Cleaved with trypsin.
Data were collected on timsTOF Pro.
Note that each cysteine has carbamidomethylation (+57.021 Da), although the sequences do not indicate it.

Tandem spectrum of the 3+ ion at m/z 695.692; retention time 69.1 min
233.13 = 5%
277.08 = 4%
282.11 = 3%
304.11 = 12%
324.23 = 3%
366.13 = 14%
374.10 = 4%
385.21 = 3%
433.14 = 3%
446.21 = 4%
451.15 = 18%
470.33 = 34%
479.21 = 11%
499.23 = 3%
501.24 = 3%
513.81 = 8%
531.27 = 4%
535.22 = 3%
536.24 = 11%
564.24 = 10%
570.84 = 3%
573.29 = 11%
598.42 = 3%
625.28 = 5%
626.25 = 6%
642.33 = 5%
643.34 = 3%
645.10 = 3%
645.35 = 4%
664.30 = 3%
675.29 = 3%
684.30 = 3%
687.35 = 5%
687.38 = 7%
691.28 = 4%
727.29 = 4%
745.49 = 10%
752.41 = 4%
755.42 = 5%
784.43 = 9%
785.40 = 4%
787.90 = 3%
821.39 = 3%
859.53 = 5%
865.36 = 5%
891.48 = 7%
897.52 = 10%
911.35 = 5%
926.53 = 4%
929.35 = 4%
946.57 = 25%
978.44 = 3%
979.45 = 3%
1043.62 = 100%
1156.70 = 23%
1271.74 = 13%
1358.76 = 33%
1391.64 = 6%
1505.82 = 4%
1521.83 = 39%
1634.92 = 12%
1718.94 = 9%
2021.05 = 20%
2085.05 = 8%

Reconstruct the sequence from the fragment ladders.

The precursor sits at m/z 695.692 with charge 3+, so the neutral mass is 2084.054 Da.

The y-ion series, read from the C-terminus, with a start of 19.018 (water plus a proton):
y? 470.33: +451.31 = an unresolved gap
y? 598.42: +128.09 = K
y? 745.49: +147.07 = F
y? 859.53: +114.04 = N
y? 946.57: +87.04 = S
y? 1043.62: +97.05 = P
y? 1156.70: +113.08 = L/I
y? 1271.74: +115.04 = D
y? 1358.76: +87.02 = S
y? 1521.83: +163.07 = Y
y? 1634.92: +113.09 = L/I
From the end of the y ladder to the whole peptide (MH+): 450.14 = an unresolved gap

Take a proton (1.007) as the start and read the b series from the N-terminus:
b? 304.11: +303.10 = an unresolved gap
b? 451.15: +147.04 = M(+15.99)
b? 564.24: +113.09 = L/I
b? 727.29: +163.05 = Y
b? 929.35: +202.06 = tentatively A + M, or D + S, order unknown

Reading, N- to C-terminus: [gap 303.10]M[Oxidation]LYSDLPSNFK[gap 451.31] (unresolved stretches are given as masses). Read L as L or I.

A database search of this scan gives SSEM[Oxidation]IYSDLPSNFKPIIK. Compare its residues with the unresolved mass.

The gap of 303.10 is SSE, calculated 303.107.
The gap of 451.31 is PIIK, calculated 451.316.
Peptide mass: 2084.050 Da (calculated).

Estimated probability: 99%
Fragment assignments: internal-EM[Oxidation] = 277.08 | b3 = 304.11 | internal-PII = 324.23 | internal-YSD = 366.13 | b4-H2O = 433.14 | b4 = 451.15 | y4 = 470.33 | internal-IYSD = 479.21 | y9-NH3^2 = 513.81 | a5 = 536.24 | b5 = 564.24 | y5 = 598.42 | b6 = 727.29 | y6 = 745.49 | y13-H2O^2 = 752.41 | y7 = 859.53 | b8-CH4SO = 865.36 | y15^2 = 891.48 | b8-H2O = 911.35 | b8 = 929.35 | y8 = 946.57 | b9-CH4SO = 978.44 | b9-CH4SO iso1 = 979.45 | y9 = 1043.62 | y10 = 1156.70 | y11 = 1271.74 | y12 = 1358.76 | y13 = 1521.83 | y14 = 1634.92 | parent = 2085.05